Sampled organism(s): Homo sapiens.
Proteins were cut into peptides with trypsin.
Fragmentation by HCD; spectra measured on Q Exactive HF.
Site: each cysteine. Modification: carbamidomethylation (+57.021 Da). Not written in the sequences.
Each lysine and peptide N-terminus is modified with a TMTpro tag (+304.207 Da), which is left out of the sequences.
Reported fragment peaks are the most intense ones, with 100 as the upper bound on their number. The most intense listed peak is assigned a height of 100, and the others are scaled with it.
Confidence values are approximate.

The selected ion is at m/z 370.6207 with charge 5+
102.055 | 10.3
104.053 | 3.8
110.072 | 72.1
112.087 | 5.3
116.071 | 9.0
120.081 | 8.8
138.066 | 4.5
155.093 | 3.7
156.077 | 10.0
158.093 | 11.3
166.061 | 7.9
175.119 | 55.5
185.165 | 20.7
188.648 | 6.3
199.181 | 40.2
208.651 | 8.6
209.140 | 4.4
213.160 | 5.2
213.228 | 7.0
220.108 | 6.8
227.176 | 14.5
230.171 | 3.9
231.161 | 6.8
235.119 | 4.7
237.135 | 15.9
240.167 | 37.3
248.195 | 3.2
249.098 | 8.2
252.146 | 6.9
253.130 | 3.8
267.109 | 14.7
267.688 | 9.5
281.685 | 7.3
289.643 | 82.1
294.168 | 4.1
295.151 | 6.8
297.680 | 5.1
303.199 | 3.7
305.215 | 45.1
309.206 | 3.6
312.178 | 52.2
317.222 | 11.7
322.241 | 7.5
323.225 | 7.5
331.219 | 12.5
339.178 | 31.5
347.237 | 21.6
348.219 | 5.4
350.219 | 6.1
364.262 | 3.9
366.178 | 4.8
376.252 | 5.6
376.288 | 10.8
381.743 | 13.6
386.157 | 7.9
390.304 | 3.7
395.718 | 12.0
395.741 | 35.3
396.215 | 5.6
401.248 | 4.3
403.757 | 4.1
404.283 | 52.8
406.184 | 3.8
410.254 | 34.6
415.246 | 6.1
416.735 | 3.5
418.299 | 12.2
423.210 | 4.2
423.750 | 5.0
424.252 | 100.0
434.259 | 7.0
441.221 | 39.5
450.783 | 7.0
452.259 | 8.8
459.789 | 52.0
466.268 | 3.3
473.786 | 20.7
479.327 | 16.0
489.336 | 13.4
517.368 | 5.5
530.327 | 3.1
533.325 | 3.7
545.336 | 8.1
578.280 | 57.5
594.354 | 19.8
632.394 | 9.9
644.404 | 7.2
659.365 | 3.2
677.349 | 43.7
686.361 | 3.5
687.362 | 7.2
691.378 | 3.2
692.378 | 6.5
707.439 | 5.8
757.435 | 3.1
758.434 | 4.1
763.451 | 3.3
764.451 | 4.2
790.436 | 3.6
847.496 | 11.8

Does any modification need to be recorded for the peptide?
None.

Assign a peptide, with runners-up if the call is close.
RTVEGVLIVHEHR (firm)

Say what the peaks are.
m/z 102.055: E immonium
m/z 110.072: H immonium
m/z 112.087: R-NH3 immonium
m/z 158.093: y1-NH3
m/z 175.119: y1
m/z 185.165: internal VL-CO
m/z 199.181: internal LI-CO
m/z 209.140: internal VH-CO
m/z 213.160: internal VL
m/z 227.176: internal LI
m/z 231.161: b1^2
m/z 237.135: internal VH
m/z 249.098: internal HE-H2O
m/z 267.109: internal HE
m/z 281.685: b2^2
m/z 289.643: y4^2
m/z 294.168: y2-H2O
m/z 295.151: y2-NH3
m/z 305.215: intact tag
m/z 312.178: y2
m/z 331.219: b3^2
m/z 339.178: y5^2
m/z 350.219: internal IVH
m/z 366.178: internal VHE
m/z 395.718: y6^2
m/z 395.741: b4^2
m/z 415.246: b5-H2O^2
m/z 423.210: y3-H2O
m/z 424.252: b5^2
m/z 441.221: y3
m/z 452.259: y7^2
m/z 473.786: b6^2
m/z 530.327: b7^2
m/z 545.336: b2-NH3
m/z 578.280: y4
m/z 644.404: b3-NH3
m/z 677.349: y5
m/z 790.436: y6
m/z 847.496: b5

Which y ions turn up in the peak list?
y1, y2, y3, y4, y5, y6 and y7.

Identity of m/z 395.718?
The ion observed at m/z 395.718 is y6^2. It represents the last 6 residues (IVHEHR), charge 2+.

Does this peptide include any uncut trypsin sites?
missed=1; after R1.

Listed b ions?
b1, b2, b3, b4, b5, b6 and b7.